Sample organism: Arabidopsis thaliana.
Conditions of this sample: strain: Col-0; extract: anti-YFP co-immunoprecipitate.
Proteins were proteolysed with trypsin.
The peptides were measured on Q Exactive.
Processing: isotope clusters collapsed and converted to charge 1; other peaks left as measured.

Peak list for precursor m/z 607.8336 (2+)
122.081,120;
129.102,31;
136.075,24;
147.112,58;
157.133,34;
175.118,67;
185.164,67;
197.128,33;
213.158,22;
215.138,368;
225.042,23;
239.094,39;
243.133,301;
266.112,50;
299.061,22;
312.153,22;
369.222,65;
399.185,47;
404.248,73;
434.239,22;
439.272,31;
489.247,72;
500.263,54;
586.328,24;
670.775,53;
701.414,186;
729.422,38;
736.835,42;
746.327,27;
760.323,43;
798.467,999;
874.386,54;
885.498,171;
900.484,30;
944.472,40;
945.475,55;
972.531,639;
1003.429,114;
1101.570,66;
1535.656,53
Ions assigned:
ion	m/z
y1-H2O+	129.102
y1+	147.112
a2+	215.138
b2+	243.133
b3-H2O+	312.153
b4-H2O+	399.185
y4+	404.248
y7+	701.414
y8+	798.467
y9+	885.498
y10+	972.531
y11+	1101.570
Rank 1: IESSPPSISGLK
Certainty: 0.99
Formula: C53H91N13O19 | Monoisotopic mass: 1213.6554 Da | Precursor mass error: -2.3 ppm | Bond coverage: 7 of 11 | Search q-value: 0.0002 | Observed mass: 1213.653 Da